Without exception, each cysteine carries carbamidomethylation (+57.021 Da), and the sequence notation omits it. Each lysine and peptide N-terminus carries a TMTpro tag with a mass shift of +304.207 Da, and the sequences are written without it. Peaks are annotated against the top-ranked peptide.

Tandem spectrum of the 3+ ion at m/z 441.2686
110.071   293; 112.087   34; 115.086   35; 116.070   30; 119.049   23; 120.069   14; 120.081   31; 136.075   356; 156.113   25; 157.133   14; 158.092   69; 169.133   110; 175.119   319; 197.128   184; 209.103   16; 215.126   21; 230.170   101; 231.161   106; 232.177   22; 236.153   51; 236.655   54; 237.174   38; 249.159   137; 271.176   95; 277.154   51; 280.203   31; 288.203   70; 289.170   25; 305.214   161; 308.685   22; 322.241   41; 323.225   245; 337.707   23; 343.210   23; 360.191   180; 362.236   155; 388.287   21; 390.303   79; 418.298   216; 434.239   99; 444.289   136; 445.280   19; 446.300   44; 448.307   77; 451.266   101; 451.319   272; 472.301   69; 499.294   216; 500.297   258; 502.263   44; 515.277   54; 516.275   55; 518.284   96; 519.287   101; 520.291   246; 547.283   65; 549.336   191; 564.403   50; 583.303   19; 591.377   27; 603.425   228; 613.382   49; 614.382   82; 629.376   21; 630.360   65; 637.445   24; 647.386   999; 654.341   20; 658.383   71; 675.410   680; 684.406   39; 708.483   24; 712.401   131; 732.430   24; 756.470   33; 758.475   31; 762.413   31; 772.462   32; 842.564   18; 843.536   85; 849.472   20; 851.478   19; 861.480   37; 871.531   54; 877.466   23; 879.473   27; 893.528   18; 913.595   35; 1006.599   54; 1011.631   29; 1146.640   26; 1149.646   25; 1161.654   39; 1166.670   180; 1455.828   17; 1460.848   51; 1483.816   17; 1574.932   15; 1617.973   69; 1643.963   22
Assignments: 175.12 -> y_1; 288.20 -> y_2; 451.27 -> y_3; 647.39 -> y_5; 762.41 -> y_6; 861.48 -> y_7; 231.16 -> b_1++; 675.41 -> b_3; 772.46 -> b_4; 871.53 -> b_5; 158.09 -> y_1-NH3; 271.18 -> y_2-NH3; 434.24 -> y_3-NH3; 630.36 -> y_5-NH3; 658.38 -> b_3-NH3; 843.54 -> a_5; 360.19 -> internal PVY; 112.09 -> immonium R-NH3; 136.08 -> immonium Y; 305.21 -> intact tag
Ranking:
1. RVDPVYIR - 99%
Mods: only the fixed ones | Elemental formula: C54[13C]7H101N15[15N]2O15 | Monoisotopic mass: 1320.7839 Da | Precursor error: +0.1 ppm | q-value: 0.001 | Taxon: Mus musculus | Observed mass: 1320.784 Da

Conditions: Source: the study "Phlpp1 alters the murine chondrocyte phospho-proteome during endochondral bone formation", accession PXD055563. The sample is from Mus musculus. Conditions of this sample: material: chondrocytes; extract: total protein (unenriched); fraction: 03. Proteins were proteolysed with trypsin. The spectra were recorded on Orbitrap Fusion Lumos.